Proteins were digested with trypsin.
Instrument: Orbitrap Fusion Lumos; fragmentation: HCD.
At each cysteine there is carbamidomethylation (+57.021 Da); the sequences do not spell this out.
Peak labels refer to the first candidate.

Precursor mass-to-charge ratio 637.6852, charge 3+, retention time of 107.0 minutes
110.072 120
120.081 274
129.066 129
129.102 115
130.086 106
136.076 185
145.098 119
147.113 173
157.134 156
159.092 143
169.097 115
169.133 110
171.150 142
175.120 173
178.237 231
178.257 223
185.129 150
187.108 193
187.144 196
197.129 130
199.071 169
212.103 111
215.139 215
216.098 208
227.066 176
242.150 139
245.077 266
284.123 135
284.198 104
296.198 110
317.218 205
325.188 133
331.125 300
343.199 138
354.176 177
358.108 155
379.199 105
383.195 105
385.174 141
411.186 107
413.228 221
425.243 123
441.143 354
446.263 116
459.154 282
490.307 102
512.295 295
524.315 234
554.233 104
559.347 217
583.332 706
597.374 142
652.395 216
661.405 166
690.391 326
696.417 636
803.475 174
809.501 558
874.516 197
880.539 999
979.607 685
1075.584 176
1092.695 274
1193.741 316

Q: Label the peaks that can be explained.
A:
880.539,y8
583.332,y5
979.607,y9
696.417,y6
809.501,y7
1193.741,y11
512.295,y4
459.154,b4-H2O
1092.695,y10
245.077,b2
413.228,y3
652.395,y12-H2O 2+
215.139,TL internal
187.144,TL-CO internal
227.066,b2-H2O
175.120,y1
661.405,y12 2+
157.134,AL-CO internal
358.108,b3-H2O
185.129,AL internal
597.374,y11 2+
242.150,LQ internal
343.199,TLQ internal
325.188,TLQ-H2O internal
197.129,TL-H2O internal
110.072,Imm-H
284.198,LVA internal
490.307,y9 2+

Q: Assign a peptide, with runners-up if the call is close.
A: EDMTLQTLVALLAVHTR
Posterior probability: 99%

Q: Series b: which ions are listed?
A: b2.

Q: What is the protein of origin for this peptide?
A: Purine hydroxylase alpha subunit apoprotein (Moth_1226, Q2RJ49), residues 240 to 256.

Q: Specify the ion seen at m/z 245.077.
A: m/z: 245.077 | Ion: b2 | Description: the first 2 residues (ED), charge 1+

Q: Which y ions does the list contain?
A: y1, y3, y4, y5, y6, y7, y8, y9, y10, y11 and y12.